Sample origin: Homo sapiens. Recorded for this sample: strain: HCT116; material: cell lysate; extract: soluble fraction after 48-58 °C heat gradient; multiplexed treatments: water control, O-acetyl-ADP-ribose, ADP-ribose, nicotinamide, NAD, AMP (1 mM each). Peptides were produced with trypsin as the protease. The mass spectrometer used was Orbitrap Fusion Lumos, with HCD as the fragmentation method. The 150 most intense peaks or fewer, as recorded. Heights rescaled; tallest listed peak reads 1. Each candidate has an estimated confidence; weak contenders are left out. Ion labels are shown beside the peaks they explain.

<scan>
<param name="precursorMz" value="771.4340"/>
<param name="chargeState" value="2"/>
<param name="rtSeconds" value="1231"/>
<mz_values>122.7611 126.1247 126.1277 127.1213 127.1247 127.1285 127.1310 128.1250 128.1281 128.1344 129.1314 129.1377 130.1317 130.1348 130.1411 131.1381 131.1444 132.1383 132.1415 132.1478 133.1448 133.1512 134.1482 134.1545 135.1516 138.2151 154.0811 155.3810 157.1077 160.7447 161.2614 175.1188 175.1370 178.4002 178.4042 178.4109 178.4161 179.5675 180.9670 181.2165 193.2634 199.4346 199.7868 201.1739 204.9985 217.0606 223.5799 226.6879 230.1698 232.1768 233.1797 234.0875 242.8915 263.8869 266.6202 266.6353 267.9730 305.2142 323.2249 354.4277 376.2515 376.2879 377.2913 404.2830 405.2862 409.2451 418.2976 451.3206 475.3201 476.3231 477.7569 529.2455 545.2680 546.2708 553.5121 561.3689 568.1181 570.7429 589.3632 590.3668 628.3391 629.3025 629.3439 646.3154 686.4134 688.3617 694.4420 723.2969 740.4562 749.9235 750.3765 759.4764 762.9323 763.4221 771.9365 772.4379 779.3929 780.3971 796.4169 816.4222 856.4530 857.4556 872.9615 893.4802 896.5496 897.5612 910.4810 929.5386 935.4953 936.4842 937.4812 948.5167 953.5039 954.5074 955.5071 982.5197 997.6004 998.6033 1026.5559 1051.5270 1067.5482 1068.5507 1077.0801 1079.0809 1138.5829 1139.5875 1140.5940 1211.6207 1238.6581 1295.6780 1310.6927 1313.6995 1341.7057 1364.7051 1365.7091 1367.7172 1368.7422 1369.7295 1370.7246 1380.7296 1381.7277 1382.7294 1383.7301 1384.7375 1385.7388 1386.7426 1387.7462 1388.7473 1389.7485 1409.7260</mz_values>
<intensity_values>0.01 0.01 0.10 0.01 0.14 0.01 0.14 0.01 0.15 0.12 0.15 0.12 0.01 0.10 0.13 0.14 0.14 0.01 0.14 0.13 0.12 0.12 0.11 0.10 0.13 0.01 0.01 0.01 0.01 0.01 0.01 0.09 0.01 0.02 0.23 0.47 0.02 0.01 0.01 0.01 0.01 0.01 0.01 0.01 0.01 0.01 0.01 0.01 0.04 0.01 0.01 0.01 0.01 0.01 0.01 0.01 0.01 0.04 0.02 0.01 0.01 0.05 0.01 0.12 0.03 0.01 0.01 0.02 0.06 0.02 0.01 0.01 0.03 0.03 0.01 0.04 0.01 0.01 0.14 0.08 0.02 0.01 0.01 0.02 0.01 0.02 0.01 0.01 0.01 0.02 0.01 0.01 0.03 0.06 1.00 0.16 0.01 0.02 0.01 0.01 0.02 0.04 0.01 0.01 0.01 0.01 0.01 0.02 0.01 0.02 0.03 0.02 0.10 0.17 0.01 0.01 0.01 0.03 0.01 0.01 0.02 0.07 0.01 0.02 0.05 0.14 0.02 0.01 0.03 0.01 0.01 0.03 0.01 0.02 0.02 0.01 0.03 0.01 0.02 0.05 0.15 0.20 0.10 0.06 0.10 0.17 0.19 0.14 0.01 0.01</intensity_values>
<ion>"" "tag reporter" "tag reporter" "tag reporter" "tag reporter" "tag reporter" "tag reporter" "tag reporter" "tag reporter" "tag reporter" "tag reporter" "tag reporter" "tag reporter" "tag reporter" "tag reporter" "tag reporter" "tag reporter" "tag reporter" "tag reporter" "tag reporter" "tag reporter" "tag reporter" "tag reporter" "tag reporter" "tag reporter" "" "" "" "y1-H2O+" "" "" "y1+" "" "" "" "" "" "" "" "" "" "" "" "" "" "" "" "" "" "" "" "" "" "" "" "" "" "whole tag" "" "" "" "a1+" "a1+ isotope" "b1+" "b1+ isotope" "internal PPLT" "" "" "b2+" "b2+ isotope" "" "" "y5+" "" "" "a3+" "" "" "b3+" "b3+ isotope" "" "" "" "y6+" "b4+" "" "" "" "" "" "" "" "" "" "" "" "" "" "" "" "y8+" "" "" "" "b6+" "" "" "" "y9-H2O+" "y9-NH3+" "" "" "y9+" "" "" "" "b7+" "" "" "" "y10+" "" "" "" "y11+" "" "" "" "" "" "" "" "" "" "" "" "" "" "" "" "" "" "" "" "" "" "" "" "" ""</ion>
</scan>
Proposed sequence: (tmtpro)-VANPPLTPASDR 99%
Modified residues: a TMTpro tag on the N-terminus; Calculated monoisotopic mass: 1540.8534 Da; Intensity explained: 42%; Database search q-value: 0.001; Protein: Zinc fingers and homeoboxes protein 2 (ZHX2, Q9Y6X8); Location: 433-444; Protein's organism: Homo sapiens; Measured neutral mass: 1540.853 Da; Order taken from the database: P5-L6, P8-D11